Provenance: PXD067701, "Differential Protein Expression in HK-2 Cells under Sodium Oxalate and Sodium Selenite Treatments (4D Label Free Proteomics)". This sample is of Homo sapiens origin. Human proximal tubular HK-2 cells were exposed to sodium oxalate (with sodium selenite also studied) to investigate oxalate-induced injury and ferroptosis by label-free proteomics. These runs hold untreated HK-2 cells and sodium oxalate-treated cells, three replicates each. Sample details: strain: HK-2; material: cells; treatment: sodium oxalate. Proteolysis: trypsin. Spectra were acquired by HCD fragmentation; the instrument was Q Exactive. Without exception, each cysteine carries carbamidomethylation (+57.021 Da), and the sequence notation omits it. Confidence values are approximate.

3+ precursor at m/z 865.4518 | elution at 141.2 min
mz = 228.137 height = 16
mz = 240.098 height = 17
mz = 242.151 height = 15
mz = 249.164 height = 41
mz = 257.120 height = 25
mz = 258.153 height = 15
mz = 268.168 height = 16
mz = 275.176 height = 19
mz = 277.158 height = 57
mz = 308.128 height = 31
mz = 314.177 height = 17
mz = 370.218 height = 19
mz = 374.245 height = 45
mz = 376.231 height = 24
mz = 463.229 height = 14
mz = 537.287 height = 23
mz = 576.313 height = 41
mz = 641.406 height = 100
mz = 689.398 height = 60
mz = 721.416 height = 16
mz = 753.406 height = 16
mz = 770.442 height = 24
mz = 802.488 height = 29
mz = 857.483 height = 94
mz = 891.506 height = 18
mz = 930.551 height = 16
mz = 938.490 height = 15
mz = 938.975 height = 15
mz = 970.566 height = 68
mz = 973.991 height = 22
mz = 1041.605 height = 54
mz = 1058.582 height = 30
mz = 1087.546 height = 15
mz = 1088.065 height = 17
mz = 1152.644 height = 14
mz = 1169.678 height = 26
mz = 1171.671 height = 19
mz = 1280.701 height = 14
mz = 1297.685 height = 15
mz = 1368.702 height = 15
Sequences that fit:
#1 SGYLNLAADLAHNFTDGLAIGASFR [0.85]
Modifications: none
Formula: C116H176N32O36
Monoisotopic mass: 2593.2925 Da
Bond coverage: 8 of 24
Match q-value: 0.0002
Source protein: Zinc transporter SLC39A7 (SLC39A7, Q92504)
Position in protein: 318-342
Species: Homo sapiens
Neutral mass: 2593.334 Da
Termini: one end was not made by the enzyme
Residues whose order the peaks leave open: S1-Y3, N5-L6, A8-H12, N13-D16, G17-L18, A19-I20, G21-R25
Annotated peaks: 308.128 b3, 537.287 y5, 973.991 y19++, 891.506 y9, 721.416 y7, 1368.702 y13, 938.490 y18++, 1087.546 y21++, 463.229 y4-NH3